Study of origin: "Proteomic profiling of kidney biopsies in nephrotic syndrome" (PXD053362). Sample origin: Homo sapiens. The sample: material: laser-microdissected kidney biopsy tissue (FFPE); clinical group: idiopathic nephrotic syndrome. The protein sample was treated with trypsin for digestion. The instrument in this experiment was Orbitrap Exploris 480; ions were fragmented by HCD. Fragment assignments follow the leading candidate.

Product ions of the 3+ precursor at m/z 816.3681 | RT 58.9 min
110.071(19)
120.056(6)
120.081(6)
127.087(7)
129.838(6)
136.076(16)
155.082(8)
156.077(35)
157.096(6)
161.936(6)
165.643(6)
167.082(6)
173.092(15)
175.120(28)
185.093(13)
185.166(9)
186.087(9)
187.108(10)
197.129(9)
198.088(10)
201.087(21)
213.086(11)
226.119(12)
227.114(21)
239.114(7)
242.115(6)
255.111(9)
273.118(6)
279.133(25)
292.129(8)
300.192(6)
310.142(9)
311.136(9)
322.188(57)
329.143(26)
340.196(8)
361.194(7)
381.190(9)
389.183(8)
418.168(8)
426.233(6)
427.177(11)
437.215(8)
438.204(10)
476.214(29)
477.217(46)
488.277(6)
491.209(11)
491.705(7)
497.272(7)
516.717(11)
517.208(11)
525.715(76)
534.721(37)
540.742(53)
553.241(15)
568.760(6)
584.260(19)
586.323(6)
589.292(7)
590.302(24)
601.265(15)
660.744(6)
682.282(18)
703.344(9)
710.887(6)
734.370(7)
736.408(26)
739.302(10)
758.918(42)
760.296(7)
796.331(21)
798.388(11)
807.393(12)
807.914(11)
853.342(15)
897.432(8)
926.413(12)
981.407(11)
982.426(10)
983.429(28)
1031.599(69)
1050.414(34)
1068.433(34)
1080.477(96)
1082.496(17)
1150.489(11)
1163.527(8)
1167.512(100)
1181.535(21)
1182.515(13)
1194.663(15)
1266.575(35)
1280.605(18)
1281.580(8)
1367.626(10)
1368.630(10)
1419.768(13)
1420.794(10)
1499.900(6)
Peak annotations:
175.12	y1
322.19	y2
437.22	y3
926.41	y7
983.43	y8
1080.48	y9
540.74	y9++
1167.51	y10
584.26	y10++
1266.58	y11
239.11	b2
381.19	b4
438.20	b5
553.24	b6
682.28	b7
739.30	b8
796.33	b9
853.34	b10
427.18	b10++
981.41	b11
491.21	b11++
1068.43	b12
534.72	b12++
1181.54	b13
1280.61	b14
1367.63	b15
1150.49	y10-NH3
418.17	b10-H2O++
1050.41	b12-H2O
525.72	b12-H2O++
1163.53	b13-H2O
127.09	internal-PG-CO
155.08	internal-PG
157.10	internal-SP-CO
167.08	internal-SP-H2O
173.09	internal-TA
185.09	internal-SP
186.09	internal-GQ
187.11	internal-VS
242.12	internal-SPG
255.11	internal-GQS-H2O
273.12	internal-GQS
300.19	internal-SLV
110.07	immonium H
120.08	immonium F
1368.63	b15 13C
Interpretation: HTAAGDEGGGQSLVSPGSC(+57.02)LEDFR, probability 99%
Chemical formula: C100H155N31O39S; Intensity explained: 56%; Bonds covered: 18 of 23; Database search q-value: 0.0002; From protein: Collagen alpha-2(IV) chain (COL4A2, P08572); Position in protein: 1628-1651; Protein's organism: Homo sapiens; Cleavage: one end was not made by the enzyme; Order not fixed by the main ion series: H1-T2, S18-E21